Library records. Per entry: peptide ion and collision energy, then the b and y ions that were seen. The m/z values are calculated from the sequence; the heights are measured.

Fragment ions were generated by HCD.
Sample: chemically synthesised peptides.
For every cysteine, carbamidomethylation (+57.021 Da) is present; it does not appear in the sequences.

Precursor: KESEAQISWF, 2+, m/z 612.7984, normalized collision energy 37
    166.086 | 100 (y1+)
    258.145 | 13 (b2+)
    337.161 | 9 (b6++)
    345.177 | 18 (b3+)
    352.166 | 23 (y2+)
    437.219 | 4 (b8++)
    474.219 | 19 (b4+)
    545.257 | 32 (b5+)
    673.315 | 73 (b6+)
    786.399 | 31 (b7+)
    873.431 | 36 (b8+)
    1059.510 | 4 (b9+)

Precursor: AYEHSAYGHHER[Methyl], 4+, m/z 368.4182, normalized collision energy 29
    189.135 | 24 (y1+)
    228.122 | 68 (y3++)
    296.651 | 48 (y4++)
    318.177 | 32 (y2+)
    325.162 | 21 (y5++)
    369.841 | 82 (y9+++)
    406.694 | 46 (y6++)
    412.855 | 6 (y10+++)
    442.212 | 30 (y7++)
    455.236 | 81 (y3+)
    467.209 | 19 (y11+++)
    485.728 | 100 (y8++)
    554.258 | 36 (y9++)
    592.295 | 17 (y4+)
    649.316 | 29 (y5+)
    812.380 | 30 (y6+)
    883.417 | 9 (y7+)
    970.449 | 22 (y8+)

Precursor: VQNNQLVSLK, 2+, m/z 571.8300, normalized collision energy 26
    147.113 | 6 (y1+)
    228.134 | 39 (b2+)
    260.197 | 4 (y2+)
    342.177 | 4 (b3+)
    347.229 | 28 (y3+)
    446.297 | 9 (y4+)
    456.220 | 2 (b4+)
    522.296 | 21 (y9++)
    559.381 | 7 (y5+)
    584.279 | 2 (b5+)
    687.440 | 5 (y6+)
    697.363 | 3 (b6+)
    796.431 | 3 (b7+)
    801.483 | 13 (y7+)
    915.526 | 100 (y8+)
    1043.584 | 5 (y9+)

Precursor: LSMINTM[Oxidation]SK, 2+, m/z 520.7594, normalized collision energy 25
    147.113 | 2 (y1+)
    201.123 | 62 (b2+)
    234.145 | 5 (y2+)
    332.164 | 21 (b3+)
    355.181 | 3 (y6++)
    381.180 | 5 (y3+)
    420.701 | 49 (y7++)
    445.248 | 8 (b4+)
    464.217 | 12 (y8++)
    482.228 | 18 (y4+)
    559.291 | 2 (b5+)
    596.271 | 100 (y5+)
    709.355 | 84 (y6+)
    840.395 | 99 (y7+)
    927.427 | 76 (y8+)

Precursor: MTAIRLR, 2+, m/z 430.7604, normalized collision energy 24
    175.119 | 100 (y1+)
    233.095 | 62 (b2+)
    279.198 | 10 (y4++)
    288.203 | 22 (y2+)
    304.133 | 15 (b3+)
    314.716 | 36 (y5++)
    365.240 | 56 (y6++)
    417.217 | 2 (b4+)
    444.304 | 15 (y3+)
    557.388 | 15 (y4+)
    573.318 | 44 (b5+)
    628.425 | 46 (y5+)
    686.402 | 53 (b6+)
    729.473 | 30 (y6+)

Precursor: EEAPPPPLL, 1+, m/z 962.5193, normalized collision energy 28
    342.239 | 2 (y3+)
    427.182 | 1 (b4+)
    439.292 | 23 (y4+)
    524.235 | 4 (b5+)
    536.344 | 35 (y5+)
    621.288 | 2 (b6+)
    633.397 | 100 (y6+)
    704.434 | 5 (y7+)
    831.425 | 1 (b8+)

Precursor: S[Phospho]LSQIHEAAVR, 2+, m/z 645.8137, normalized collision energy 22
    175.119 | 18 (y1+)
    274.187 | 6 (y2+)
    281.090 | 9 (b2+)
    341.685 | 3 (y6++)
    345.224 | 11 (y3+)
    368.122 | 6 (b3+)
    416.262 | 18 (y4+)
    462.257 | 18 (y8++)
    496.180 | 8 (b4+)
    505.773 | 100 (y9++)
    545.304 | 27 (y5+)
    562.315 | 46 (y10++)
    609.264 | 11 (b5+)
    682.363 | 78 (y6+)
    746.323 | 8 (b6+)
    795.447 | 36 (y7+)
    875.366 | 7 (b7+)
    923.506 | 18 (y8+)
    946.403 | 5 (b8+)
    1010.538 | 6 (y9+)
    1116.509 | 10 (b10+)

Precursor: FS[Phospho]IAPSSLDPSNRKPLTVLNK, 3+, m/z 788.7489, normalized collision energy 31
    147.113 | 3 (y1+)
    261.156 | 6 (y2+)
    315.074 | 5 (b2+)
    374.240 | 6 (y3+)
    428.158 | 5 (b3+)
    473.308 | 2 (y4+)
    499.195 | 5 (b4+)
    574.356 | 1 (y5+)
    683.912 | 50 (y12++)
    741.425 | 4 (y13++)
    784.493 | 4 (y7+)
    797.967 | 1 (y14++)
    841.483 | 5 (y15++)
    884.999 | 9 (y16++)
    933.526 | 100 (y17++)
    969.044 | 32 (y18++)
    1025.586 | 3 (y19++)
    1366.817 | 7 (y12+)

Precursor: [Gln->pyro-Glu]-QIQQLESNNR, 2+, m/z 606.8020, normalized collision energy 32
    175.119 | 7 (y1+)
    225.123 | 21 (b2+)
    289.162 | 8 (y2+)
    353.182 | 72 (b3+)
    366.685 | 1 (y6++)
    403.205 | 11 (y3+)
    481.241 | 37 (b4+)
    490.237 | 65 (y4+)
    594.325 | 10 (b5+)
    619.279 | 100 (y5+)
    732.363 | 56 (y6+)
    860.422 | 33 (y7+)

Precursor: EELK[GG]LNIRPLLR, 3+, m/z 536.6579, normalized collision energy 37
    175.119 | 17 (y1+)
    259.092 | 8 (b2+)
    288.203 | 1 (y2+)
    327.724 | 4 (y5++)
    384.266 | 5 (y6++)
    441.288 | 27 (y7++)
    497.830 | 100 (y8++)
    498.340 | 64 (y4+)
    618.899 | 43 (y9++)
    675.441 | 36 (y10++)
    739.962 | 8 (y11++)

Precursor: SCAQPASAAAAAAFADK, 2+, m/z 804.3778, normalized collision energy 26
    248.070 | 39 (b2+)
    262.140 | 2 (y2+)
    319.107 | 26 (b3+)
    333.177 | 3 (y3+)
    447.166 | 22 (b4+)
    480.245 | 4 (y4+)
    544.218 | 1 (b5+)
    551.282 | 4 (y5+)
    581.299 | 11 (y13++)
    615.255 | 3 (b6+)
    622.320 | 4 (y6+)
    645.328 | 2 (y14++)
    693.357 | 5 (y7+)
    702.288 | 2 (b7+)
    764.394 | 6 (y8+)
    773.325 | 1 (b8+)
    835.431 | 9 (y9+)
    844.362 | 1 (b9+)
    906.468 | 7 (y10+)
    993.500 | 10 (y11+)
    1064.537 | 5 (y12+)
    1161.590 | 100 (y13+)
    1289.648 | 4 (y14+)
    1360.686 | 5 (y15+)